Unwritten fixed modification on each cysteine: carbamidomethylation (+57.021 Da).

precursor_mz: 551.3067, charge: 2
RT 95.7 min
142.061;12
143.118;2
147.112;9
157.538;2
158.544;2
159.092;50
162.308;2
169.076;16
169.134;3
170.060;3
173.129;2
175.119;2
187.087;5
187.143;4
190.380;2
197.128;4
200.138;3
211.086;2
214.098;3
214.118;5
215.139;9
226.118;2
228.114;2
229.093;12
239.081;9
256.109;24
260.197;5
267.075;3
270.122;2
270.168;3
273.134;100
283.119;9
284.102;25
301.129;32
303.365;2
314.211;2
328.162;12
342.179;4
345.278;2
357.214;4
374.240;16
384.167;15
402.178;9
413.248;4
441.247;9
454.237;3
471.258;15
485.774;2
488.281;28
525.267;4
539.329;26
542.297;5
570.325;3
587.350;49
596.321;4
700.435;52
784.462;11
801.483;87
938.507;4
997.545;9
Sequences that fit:
1. NWTIVNNLK (confidence 0.99)
Modifications: none | Elemental formula: C50H80N14O14 | Intensity explained: 78% | Cleavages seen: 7 of 8 | From protein: Porin (B9G79_08655, A0A1Z3N835) | Protein positions: 315-323 | Observed mass: 1100.599 Da
Peaks accounted for:
ion	m/z
a2	273.134
y7	801.483
y6	700.435
W immonium	159.092
y5	587.350
b2	301.129
y4	488.281
b2-NH3	284.102
y3	374.240
y4-NH3	471.258
b3-H2O	384.167
internal VNN	328.162
internal NN	229.093
y7-NH3	784.462
y1	147.112
b3	402.178
internal TI	215.139
b2-H2O	283.119
internal IVNN	441.247
prec-H2O^2+	542.297
y2	260.197
internal VN	214.118
internal TI-CO	187.143
b5-H2O	596.321
internal TI-H2O	197.128
y3-NH3	357.214
internal NNL	342.179
y5-NH3	570.325
y8-NH3^2+	485.774

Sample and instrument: Sample details: organism: Bdellovibrio bacteriovorus; material: cells; extract: whole cell extract; method: Q Exactive, HCD, 120 min gradient. Cleaved with trypsin. Fragmentation was carried out by HCD.